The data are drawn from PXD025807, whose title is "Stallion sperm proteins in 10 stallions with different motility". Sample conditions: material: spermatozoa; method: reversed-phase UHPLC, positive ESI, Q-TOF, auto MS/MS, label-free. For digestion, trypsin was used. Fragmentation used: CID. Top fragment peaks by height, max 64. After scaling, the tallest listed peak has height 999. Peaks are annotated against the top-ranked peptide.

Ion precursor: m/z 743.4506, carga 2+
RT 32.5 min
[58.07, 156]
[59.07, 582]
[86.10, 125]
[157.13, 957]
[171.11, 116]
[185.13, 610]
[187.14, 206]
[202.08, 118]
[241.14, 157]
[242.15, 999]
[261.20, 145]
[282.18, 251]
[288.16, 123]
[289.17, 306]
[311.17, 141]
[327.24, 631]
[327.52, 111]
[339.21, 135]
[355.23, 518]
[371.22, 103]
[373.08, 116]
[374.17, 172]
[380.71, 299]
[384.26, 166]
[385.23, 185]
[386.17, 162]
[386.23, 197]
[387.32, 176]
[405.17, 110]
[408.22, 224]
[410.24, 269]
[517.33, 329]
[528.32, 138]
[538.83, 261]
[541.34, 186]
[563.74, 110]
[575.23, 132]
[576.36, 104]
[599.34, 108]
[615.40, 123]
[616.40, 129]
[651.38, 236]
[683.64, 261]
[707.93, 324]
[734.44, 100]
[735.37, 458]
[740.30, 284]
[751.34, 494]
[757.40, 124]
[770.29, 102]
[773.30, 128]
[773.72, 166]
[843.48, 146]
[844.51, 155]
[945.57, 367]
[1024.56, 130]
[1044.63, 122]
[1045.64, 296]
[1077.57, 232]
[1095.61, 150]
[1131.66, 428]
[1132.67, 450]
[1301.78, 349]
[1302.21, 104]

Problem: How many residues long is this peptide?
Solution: 15 residues.

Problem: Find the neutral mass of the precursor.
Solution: 1484.887 Da = 2 × (m/z − 1.00728).

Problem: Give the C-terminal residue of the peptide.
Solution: K, lysine.

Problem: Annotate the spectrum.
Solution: 517.33: y5; 616.40: y6; 844.51: y8; 945.57: y9; 1044.63: y10; 1131.66: y11; 1301.78: y13; 651.38: y13 2+; 707.93: y14 2+; 185.13: b2; 242.15: b3; 355.23: b4; 541.34: b6; 757.40: b8; 1095.61: b12-H2O; 157.13: a2; 327.24: a4; 734.44: p-H2O 2+; 86.10: immonium L/I; 1132.67: y11 isotope

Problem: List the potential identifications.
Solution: AIGLSVTDLVGSILK
How sure: high, 99%

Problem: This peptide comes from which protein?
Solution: L-lactate dehydrogenase (LDHC, A0A5F5PIH4), residues 251 to 265.

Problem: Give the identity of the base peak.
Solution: That peak, m/z 242.15, is b3: the first 3 residues (AIG), charge 1+.